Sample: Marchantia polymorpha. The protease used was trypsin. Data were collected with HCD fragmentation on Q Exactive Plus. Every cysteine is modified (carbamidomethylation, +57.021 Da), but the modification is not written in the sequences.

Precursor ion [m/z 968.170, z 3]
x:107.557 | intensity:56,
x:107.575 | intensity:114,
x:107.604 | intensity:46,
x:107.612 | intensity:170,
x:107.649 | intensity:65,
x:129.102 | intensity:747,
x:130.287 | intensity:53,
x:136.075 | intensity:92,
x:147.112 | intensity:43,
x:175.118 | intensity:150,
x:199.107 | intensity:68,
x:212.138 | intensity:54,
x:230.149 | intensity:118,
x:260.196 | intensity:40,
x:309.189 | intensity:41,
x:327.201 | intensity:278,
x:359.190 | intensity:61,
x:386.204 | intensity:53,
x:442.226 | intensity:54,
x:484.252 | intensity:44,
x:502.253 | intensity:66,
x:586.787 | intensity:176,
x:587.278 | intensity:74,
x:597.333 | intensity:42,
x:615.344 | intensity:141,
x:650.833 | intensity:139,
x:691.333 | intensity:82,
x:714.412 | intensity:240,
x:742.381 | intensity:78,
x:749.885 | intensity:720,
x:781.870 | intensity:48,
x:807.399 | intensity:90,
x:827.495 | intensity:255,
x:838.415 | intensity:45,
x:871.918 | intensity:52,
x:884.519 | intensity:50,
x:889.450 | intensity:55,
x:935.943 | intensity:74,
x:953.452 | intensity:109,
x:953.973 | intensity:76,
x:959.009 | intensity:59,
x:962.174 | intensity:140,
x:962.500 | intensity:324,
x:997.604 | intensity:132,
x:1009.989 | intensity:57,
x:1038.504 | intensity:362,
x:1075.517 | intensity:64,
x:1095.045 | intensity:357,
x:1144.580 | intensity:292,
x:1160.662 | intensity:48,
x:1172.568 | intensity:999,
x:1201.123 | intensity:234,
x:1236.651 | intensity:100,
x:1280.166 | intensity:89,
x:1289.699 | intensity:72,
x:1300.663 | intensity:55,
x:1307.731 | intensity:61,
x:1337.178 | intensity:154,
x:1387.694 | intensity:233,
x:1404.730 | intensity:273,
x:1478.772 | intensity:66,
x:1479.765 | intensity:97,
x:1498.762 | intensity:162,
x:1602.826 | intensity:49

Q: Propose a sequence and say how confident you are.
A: KTNSALVIGLYEDPTKPGECNIVVER, probability 99%

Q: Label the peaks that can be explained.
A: 1172.568: y10; 749.885: y13++; 1038.504: y18++; 1095.045: y19++; 962.500: parent-NH3+++; 327.201: internal-PTK; 1404.730: b13; 827.495: b8; 714.412: b7; 1387.694: y25++; 586.787: y10++; 1498.762: y13; 1337.178: y24++; 175.118: y1; 615.344: b6; 650.833: y11++; 997.604: b10; 230.149: b2; 953.452: y16++; 136.075: imm(Y); 807.399: y14++; 1280.166: y23++; 1289.699: b12; 199.107: internal-PT; 1075.517: y9; 1009.989: y17++; 1300.663: y11; 889.450: y7; 442.226: internal-DPTK; 212.138: b2-H2O; 386.204: y3-NH3; 871.918: y15++; 884.519: b9; 1602.826: b15; 1160.662: b11; 484.252: b5-H2O; 597.333: b6-H2O; 309.189: internal-PTK-H2O

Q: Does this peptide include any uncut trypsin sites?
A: After K1; 1 in total.